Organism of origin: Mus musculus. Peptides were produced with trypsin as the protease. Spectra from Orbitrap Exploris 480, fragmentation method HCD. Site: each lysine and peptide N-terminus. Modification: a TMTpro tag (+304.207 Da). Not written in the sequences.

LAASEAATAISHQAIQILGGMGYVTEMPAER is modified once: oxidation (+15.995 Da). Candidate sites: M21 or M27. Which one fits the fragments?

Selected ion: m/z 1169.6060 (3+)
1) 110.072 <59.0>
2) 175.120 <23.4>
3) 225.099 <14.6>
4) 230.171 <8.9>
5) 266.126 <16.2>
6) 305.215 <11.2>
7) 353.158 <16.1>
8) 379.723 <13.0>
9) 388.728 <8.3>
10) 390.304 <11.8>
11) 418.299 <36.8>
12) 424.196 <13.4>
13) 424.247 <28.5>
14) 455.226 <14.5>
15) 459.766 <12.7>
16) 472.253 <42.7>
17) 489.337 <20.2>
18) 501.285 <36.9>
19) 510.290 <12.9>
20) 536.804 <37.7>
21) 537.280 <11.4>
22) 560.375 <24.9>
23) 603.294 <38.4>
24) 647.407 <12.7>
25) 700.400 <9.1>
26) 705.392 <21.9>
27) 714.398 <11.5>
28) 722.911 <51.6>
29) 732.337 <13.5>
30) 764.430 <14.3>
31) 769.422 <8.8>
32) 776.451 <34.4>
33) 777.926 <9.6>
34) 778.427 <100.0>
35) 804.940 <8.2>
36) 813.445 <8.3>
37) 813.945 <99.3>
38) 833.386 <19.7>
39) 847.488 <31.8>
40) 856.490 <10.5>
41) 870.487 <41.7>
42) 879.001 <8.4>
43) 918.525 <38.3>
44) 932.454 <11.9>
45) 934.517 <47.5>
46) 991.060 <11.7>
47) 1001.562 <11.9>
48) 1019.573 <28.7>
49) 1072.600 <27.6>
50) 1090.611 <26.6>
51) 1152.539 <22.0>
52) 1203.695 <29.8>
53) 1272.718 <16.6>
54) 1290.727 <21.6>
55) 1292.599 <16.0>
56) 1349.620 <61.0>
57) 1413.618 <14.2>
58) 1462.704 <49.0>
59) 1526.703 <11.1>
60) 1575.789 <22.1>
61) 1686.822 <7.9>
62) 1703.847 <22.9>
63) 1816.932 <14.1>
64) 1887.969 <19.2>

It is M21, and not M27, that fits y(5) at 603.294, y(6) at 732.337 and y(7) at 833.386. The position is M21, as in LAASEAATAISHQAIQILGGM(ox)GYVTEMPAER.

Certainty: almost certain
Fragment annotation:
175.12: y(1)
472.25: y(4)
603.29: y(5)
732.34: y(6)
833.39: y(7)
932.45: y(8)
1152.54: y(10)
1413.62: y(13)
1526.70: y(14)
418.30: b(1)
489.34: b(2)
560.38: b(3)
647.41: b(4)
776.45: b(5)
847.49: b(6)
918.53: b(7)
1019.57: b(8)
1090.61: b(9)
1203.70: b(10)
1290.73: b(11)
714.40: b(12)^2
778.43: b(13)^2
813.95: b(14)^2
870.49: b(15)^2
934.52: b(16)^2
991.06: b(17)^2
455.23: y(4)-NH3
1292.60: y(12)-CH4SO
1349.62: y(13)-CH4SO
1462.70: y(14)-CH4SO
1575.79: y(15)-CH4SO
1703.85: y(16)-CH4SO
1816.93: y(17)-CH4SO
1887.97: y(18)-CH4SO
1001.56: b(8)-H2O
1072.60: b(9)-H2O
1272.72: b(11)-H2O
705.39: b(12)-H2O^2
769.42: b(13)-H2O^2
804.94: b(14)-H2O^2
390.30: a(1)
225.10: SH internal
266.13: HQ internal
353.16: SHQ internal
424.20: SHQA internal
110.07: H immonium
305.22: tag ion